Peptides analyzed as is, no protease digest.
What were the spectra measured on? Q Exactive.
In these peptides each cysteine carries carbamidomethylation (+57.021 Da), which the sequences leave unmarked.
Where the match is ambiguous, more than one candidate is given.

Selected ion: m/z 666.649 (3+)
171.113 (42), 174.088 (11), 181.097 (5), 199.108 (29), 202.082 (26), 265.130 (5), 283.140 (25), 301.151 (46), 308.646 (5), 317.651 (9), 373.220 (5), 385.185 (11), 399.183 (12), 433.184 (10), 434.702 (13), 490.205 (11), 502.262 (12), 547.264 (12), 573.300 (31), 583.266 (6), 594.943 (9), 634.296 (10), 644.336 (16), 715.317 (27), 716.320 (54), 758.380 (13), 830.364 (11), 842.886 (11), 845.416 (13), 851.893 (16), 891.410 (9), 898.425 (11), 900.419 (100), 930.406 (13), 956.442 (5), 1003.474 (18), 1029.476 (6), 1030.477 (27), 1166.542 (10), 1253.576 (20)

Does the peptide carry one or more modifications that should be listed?
No modifications to list.

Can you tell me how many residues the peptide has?
Residue count: 19.

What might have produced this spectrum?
{"PTPPSQHSYASSNAAERTP": "firm"}

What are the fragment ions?
900.42 [y17(2+)], 171.11 [a2], 573.30 [y5], 199.11 [b2], 202.08 [int(SN)], 1253.58 [y12], 1003.47 [y10], 851.89 [y16(2+)], 644.34 [y6], 758.38 [y7], 845.42 [y8], 547.26 [int(PPSQH)], 502.26 [y4], 842.89 [y16-18(2+)], 174.09 [int(SN-28)], 634.30 [y18(3+)], 1166.54 [y11], 891.41 [b17(2+)], 181.10 [b2-18], 373.22 [y3]